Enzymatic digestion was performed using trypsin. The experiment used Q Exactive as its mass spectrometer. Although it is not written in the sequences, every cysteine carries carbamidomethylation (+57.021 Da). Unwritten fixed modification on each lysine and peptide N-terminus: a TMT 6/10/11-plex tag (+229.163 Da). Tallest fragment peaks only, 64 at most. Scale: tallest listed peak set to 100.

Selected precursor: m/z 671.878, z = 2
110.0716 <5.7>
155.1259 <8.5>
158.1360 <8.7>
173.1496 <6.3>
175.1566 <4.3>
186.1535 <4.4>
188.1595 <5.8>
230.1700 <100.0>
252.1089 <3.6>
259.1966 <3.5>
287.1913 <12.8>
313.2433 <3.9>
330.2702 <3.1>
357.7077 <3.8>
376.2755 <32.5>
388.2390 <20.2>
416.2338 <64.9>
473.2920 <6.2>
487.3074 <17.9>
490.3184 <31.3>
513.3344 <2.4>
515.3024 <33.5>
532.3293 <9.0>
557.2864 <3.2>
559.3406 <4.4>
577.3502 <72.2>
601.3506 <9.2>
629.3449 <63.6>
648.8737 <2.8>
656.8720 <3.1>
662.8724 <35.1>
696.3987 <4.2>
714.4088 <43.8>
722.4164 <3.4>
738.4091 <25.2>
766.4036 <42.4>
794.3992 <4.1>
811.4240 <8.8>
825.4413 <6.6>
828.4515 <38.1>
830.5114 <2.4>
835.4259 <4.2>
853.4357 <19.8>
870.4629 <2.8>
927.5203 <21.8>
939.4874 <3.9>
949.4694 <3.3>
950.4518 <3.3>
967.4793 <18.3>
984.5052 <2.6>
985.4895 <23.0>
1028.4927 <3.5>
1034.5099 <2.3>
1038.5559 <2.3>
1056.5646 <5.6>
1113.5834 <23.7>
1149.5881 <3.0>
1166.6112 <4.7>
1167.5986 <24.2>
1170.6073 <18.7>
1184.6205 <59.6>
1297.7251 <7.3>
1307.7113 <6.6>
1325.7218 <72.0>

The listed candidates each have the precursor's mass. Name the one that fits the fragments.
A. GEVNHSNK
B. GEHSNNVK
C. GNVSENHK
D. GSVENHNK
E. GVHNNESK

Result: A, GEVNHSNK.

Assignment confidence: 99%
Fragment ions: 110.07 -> imm H; 230.17 -> tag ion; 252.11 -> NH internal; 259.20 -> a1; 287.19 -> b1; 357.71 -> y4^2; 376.28 -> y1; 388.24 -> a2; 416.23 -> b2; 473.29 -> y2-NH3; 487.31 -> a3; 490.32 -> y2; 515.30 -> b3; 559.34 -> y3-H2O; 577.35 -> y3; 601.35 -> a4; 629.34 -> b4; 662.87 -> p-H2O^2; 696.40 -> y4-H2O; 714.41 -> y4; 738.41 -> a5; 766.40 -> b5; 811.42 -> y5-NH3; 825.44 -> a6; 828.45 -> y5; 835.43 -> b6-H2O; 853.44 -> b6; 927.52 -> y6; 939.49 -> a7; 949.47 -> b7-H2O; 950.45 -> b7-NH3; 967.48 -> b7; 1038.56 -> y7-H2O; 1056.56 -> y7